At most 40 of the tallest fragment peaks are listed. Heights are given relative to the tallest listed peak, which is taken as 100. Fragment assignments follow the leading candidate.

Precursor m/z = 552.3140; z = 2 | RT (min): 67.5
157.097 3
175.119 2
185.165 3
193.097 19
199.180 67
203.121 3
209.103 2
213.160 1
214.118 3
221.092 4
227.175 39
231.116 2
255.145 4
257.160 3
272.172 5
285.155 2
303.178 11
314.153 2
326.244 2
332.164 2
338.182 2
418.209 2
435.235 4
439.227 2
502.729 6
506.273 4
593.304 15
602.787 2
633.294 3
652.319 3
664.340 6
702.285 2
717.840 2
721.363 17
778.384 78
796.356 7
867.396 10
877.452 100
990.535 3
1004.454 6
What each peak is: 175.119: y1+ +R, 272.172: y2+ +P, 435.235: y3+ +Y, 506.273: y4+ +A, 593.304: y5+ +S, 664.340: y6+ +A, 721.363: y7+ +G, 778.384: y8+ +G, 877.452: y9+ +V, 439.227: y9++, 990.535: y10+ +I, 227.175: b2+ +LI, 326.244: b3+ +V, 255.145: y2-NH3+, 418.209: y3-NH3+, 199.180: a2+, 157.097: int(VG), 185.165: int(IV-CO), 213.160: int(IV), 214.118: int(VGG), 285.155: int(VGGA)
Possible peptides:
1. LIVGGASAYPR, probability 0.99
Monoisotopic mass: 1102.6135 Da | Precursor mass error: -0.0 ppm | Share of listed intensity explained: 80% | Cleavages seen: 10 of 10 | Protein match: Serine hydroxymethyltransferase (glyA, O66776) | Residues: 166-176 | Measured neutral mass: 1102.613 Da | Order not shown by the fragments: none
Probably co-isolated: GYMVTVHAYTNDQR (3+, m/z 552.26): 221.092: b2+, 303.178: y2+, 633.294: y5+, 796.356: y6+, 867.396: y7+, 1004.454: y8+

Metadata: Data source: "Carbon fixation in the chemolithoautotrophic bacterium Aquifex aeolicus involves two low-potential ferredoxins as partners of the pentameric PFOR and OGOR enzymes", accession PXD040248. The analysed material came from Aquifex aeolicus. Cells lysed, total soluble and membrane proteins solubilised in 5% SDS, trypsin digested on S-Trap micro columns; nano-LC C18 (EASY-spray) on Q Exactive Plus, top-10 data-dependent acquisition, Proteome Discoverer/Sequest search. The proteins underwent trypsin digestion. Fragmentation type: HCD.